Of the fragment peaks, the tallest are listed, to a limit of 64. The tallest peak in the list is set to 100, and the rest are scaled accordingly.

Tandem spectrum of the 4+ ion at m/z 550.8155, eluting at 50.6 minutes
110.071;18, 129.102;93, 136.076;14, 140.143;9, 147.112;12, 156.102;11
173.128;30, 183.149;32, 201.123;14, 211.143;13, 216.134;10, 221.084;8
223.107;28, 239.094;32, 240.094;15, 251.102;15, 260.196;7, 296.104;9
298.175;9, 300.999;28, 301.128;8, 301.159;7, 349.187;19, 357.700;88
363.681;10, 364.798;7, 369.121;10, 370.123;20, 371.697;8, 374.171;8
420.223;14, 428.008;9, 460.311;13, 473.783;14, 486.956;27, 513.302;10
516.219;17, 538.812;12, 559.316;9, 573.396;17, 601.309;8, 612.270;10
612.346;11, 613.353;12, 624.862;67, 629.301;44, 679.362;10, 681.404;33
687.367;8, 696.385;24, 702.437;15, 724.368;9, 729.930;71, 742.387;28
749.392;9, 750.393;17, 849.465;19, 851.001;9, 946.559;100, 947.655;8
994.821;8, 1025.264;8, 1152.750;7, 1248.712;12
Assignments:
147.112 y1+
260.196 y2+
460.311 y3+
573.396 y4+
702.437 y5+
946.559 y7+
473.783 y7++
1248.712 y10+
624.862 y10++
681.404 y11++
729.930 y12++
486.956 y12+++
696.385 y17+++
201.123 b2+
629.301 b5+
742.387 b6+
371.697 b6++
420.223 b7++
129.102 y1-H2O+
612.270 b5-NH3+
173.128 a2+
601.309 a5+
183.149 internal-LP-CO
211.143 internal-LP
216.134 internal-SK
223.107 internal-SY-CO
251.102 internal-SY
298.175 internal-PIS
301.128 internal-YH
374.171 internal-PFE
513.302 internal-PISSK
516.219 internal-SYHQ
687.367 internal-PFEIK(+72.02)
110.071 imm. H
136.076 imm. Y
Likeliest peptide: LSYHQLPISSKPFEIK(+72.02)LK
Match confidence: probable, 90%
Modified residues: lactylation on K16
Molecular formula: C104H166N24O28
Calculated mass: 2199.2303 Da
Bonds covered: 12 of 17
Source protein: Vitellogenin-1 (KUF71_014470, A0AAE1HSX5)
Residues: 95-112
Order not shown by the fragments: Y3-Q5, S9-K11, P12-F13

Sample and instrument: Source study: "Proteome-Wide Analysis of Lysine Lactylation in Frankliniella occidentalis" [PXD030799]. The sample material stems from Frankliniella sp. BIOUG14947-G11. Recorded for this sample: material: whole insect; extract: anti-lactyllysine immunoaffinity enrichment. Digestion of the proteins employed trypsin. Spectra from Q Exactive HF, fragmentation method HCD.